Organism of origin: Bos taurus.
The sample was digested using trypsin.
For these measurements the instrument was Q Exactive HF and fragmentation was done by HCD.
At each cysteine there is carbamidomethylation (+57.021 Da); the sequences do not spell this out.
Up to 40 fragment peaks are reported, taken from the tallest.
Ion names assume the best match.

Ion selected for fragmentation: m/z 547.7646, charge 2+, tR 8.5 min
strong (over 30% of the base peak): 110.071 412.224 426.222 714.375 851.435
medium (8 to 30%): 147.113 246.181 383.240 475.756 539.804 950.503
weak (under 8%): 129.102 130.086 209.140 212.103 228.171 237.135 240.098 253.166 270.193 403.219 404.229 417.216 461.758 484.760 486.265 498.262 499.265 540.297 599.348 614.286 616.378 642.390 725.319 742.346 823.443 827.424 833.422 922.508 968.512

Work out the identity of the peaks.
147.11: y1, 412.22: y3, 499.27: y4, 742.35: y6, 240.10: b2, 129.10: y1-H2O, 130.09: y1-NH3, 725.32: y6-NH3, 212.10: a2, 110.07: H immonium

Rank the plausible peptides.
* [-17.0265]-QQLNESHQK (confident, 99%)

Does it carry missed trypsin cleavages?
No.

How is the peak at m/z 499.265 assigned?
Peak m/z 499.265 -> y4: the last 4 residues (SHQK), charge 1+.

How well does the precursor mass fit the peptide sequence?
theoretical_mz=547.7649; error=-0.5 ppm.

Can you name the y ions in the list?
y1, y3, y4 and y6.